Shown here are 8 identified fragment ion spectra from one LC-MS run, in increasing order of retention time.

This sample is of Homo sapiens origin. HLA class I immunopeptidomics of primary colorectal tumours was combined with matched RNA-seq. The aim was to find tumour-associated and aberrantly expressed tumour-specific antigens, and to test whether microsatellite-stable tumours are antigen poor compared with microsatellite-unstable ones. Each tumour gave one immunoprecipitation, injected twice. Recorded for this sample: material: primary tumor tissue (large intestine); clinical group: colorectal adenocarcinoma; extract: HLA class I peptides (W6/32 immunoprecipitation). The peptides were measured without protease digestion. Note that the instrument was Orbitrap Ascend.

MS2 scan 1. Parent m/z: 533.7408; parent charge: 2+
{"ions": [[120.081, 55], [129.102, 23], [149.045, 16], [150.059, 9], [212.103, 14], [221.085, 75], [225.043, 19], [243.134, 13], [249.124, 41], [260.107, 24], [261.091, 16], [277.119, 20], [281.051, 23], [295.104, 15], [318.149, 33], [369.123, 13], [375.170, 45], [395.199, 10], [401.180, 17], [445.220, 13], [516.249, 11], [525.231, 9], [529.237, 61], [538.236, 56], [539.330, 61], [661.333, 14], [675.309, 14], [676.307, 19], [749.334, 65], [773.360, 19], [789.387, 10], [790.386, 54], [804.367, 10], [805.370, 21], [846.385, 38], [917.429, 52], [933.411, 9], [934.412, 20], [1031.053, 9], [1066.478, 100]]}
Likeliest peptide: REDHPNPAM (confident)
Elemental formula: C43H67N15O15S; Monoisotopic mass: 1065.4662 Da; Error: +0.8 ppm; Species: Homo sapiens; Neutral mass: 1065.467 Da
Fragment assignments:
* 150.059 = y1
* 318.149 = y3
* 375.170 = b6^2
* 401.180 = b3
* 525.231 = precursor-NH3^2
* 538.236 = b4
* 749.334 = b6
* 846.385 = b7
* 917.429 = b8
* 1066.478 = precursor

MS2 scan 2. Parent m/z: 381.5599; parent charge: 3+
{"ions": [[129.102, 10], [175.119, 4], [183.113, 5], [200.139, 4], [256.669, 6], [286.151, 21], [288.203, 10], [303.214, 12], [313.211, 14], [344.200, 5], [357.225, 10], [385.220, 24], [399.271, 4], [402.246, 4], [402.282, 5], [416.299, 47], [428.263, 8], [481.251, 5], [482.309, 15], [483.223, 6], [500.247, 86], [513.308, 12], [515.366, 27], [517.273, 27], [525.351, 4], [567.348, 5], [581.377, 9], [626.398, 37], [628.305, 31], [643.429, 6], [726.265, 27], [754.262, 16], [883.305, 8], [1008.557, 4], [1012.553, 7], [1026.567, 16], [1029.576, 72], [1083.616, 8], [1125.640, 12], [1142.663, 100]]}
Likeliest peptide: REVDQVKRL (confident)
Elemental formula: C48H87N17O15; Monoisotopic mass: 1141.6568 Da; Error: +1.0 ppm; Species: Homo sapiens; Neutral mass: 1141.658 Da
Fragment assignments:
* 200.139 = y3-NH3^2
* 286.151 = b2
* 288.203 = y2
* 357.225 = a3
* 385.220 = b3
* 399.271 = y3-NH3
* 416.299 = y3
* 483.223 = b4-NH3
* 500.247 = b4
* 515.366 = y4
* 626.398 = y5-NH3
* 628.305 = b5
* 643.429 = y5
* 1142.663 = precursor

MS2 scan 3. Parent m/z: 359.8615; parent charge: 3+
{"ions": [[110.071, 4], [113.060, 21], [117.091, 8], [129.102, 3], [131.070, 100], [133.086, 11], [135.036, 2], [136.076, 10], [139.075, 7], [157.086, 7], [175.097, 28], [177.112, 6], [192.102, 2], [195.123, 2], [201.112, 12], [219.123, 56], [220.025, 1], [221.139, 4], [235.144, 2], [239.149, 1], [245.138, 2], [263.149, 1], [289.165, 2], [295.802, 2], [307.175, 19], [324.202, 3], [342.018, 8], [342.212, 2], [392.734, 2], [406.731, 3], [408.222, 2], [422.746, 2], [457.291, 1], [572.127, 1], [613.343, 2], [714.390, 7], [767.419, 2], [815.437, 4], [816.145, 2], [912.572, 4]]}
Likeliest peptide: VYTTTRSHL (probable)
Elemental formula: C47H76N14O15; Monoisotopic mass: 1076.5615 Da; Error: +1.1 ppm; Species: Homo sapiens; Neutral mass: 1076.563 Da
Fragment assignments:
* 110.071 = Imm-H
* 136.076 = Imm-Y
* 235.144 = a2
* 307.175 = y5^2
* 408.222 = y7^2
* 613.343 = y5
* 714.390 = y6
* 815.437 = y7

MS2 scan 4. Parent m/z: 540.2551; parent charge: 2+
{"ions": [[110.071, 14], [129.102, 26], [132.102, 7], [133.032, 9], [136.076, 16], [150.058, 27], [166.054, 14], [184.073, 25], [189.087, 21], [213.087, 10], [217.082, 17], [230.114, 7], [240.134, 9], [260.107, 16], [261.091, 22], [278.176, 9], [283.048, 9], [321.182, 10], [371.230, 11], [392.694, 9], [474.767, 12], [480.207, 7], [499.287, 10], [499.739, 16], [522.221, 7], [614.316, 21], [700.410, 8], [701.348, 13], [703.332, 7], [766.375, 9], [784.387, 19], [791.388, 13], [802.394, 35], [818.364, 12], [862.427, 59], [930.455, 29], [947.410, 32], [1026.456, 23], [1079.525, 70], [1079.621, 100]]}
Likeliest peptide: KELQDSTQM (confident)
Elemental formula: C43H74N12O18S; Monoisotopic mass: 1078.4965 Da; Error: -0.8 ppm; Species: Homo sapiens; Neutral mass: 1078.496 Da
Fragment assignments:
* 150.058 = y1
* 240.134 = b2-H2O
* 260.107 = y2-H2O
* 261.091 = y2-NH3
* 371.230 = b3
* 392.694 = b7-H2O^2
* 499.287 = b4
* 614.316 = b5
* 701.348 = b6
* 784.387 = b7-H2O
* 802.394 = b7
* 930.455 = b8

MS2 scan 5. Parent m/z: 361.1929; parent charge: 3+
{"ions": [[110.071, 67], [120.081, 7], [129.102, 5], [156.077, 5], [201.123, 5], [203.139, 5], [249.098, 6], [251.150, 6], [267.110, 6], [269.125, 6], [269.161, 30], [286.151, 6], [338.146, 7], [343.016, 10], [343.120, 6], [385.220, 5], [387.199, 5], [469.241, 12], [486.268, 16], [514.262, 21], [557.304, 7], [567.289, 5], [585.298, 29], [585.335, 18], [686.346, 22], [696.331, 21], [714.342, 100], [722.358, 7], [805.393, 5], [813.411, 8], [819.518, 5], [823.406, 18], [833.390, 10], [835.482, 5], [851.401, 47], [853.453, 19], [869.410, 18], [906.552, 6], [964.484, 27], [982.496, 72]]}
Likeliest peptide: VEREVAEHL (confident)
Elemental formula: C46H76N14O16; Monoisotopic mass: 1080.5564 Da; Error: +0.5 ppm; Species: Homo sapiens; Neutral mass: 1080.557 Da
Fragment assignments:
* 110.071 = Imm-H
* 201.123 = a2
* 251.150 = y2-H2O
* 269.161 = y2
* 338.146 = int AEH
* 385.220 = b3
* 469.241 = y4
* 486.268 = a4
* 514.262 = b4
* 813.411 = b7
* 853.453 = y7
* 964.484 = y8-H2O
* 982.496 = y8

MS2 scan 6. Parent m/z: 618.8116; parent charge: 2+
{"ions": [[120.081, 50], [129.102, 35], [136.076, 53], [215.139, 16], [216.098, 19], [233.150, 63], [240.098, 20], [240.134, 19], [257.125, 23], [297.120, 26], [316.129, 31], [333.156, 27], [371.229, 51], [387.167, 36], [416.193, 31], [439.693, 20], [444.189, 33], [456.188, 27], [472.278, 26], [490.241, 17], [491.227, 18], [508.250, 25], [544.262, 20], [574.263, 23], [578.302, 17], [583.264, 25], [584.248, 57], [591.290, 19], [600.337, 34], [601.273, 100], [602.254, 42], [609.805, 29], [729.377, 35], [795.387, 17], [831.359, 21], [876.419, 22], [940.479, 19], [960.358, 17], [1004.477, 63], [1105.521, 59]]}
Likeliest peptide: KEITQEM[+15.9949]QTL (confident)
Elemental formula: C51H89N13O20S; Monoisotopic mass: 1235.6068 Da; Error: +1.5 ppm; Species: Homo sapiens; Neutral mass: 1235.609 Da
Fragment assignments:
* 215.139 = y2-H2O
* 233.150 = y2
* 240.134 = b2-H2O
* 371.229 = b3
* 472.278 = b4
* 490.241 = y4-H2O
* 508.250 = y4
* 544.262 = b9-H2O^2
* 600.337 = b5
* 609.805 = precursor-H2O^2
* 729.377 = b6
* 876.419 = b7
* 940.479 = b8-CH4SO
* 1004.477 = b8
* 1105.521 = b9

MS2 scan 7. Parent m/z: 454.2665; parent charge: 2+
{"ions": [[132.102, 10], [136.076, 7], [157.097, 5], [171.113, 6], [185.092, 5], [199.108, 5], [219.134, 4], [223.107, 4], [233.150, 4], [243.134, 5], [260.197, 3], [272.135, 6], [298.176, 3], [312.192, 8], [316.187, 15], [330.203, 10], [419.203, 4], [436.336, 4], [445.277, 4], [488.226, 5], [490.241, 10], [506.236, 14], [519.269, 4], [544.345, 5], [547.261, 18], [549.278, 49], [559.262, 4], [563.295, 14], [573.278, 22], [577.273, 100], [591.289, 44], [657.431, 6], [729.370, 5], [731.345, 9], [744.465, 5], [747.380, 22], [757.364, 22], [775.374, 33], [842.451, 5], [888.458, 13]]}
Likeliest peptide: YSIVGQKL (probable)
Elemental formula: C42H70N10O12; Monoisotopic mass: 906.5175 Da; Error: +1.1 ppm; Species: Homo sapiens; Neutral mass: 906.518 Da
Fragment assignments:
* 132.102 = y1
* 136.076 = Imm-Y
* 223.107 = a2
* 260.197 = y2
* 445.277 = y4
* 544.345 = y5
* 657.431 = y6
* 744.465 = y7

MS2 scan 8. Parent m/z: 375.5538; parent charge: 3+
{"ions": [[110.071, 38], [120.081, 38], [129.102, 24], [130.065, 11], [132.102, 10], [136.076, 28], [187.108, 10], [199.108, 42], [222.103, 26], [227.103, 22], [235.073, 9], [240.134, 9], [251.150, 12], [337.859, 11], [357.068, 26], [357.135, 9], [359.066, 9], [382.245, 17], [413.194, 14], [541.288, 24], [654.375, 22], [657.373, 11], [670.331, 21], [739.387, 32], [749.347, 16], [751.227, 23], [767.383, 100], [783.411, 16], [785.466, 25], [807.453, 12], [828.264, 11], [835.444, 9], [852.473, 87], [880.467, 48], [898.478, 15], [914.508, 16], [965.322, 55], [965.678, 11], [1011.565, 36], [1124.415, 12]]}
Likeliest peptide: IPEKFQHIL (confident)
Elemental formula: C54H85N13O13; Monoisotopic mass: 1123.6390 Da; Error: +0.5 ppm; Species: Homo sapiens; Neutral mass: 1123.640 Da
Fragment assignments:
* 110.071 = Imm-H
* 120.081 = Imm-F
* 132.102 = y1
* 337.859 = y8^3
* 382.245 = y3
* 413.194 = int FQH
* 541.288 = int KFQH
* 657.373 = y5
* 767.383 = int PEKFQH
* 785.466 = y6
* 852.473 = a7
* 880.467 = b7
* 914.508 = y7
* 1011.565 = y8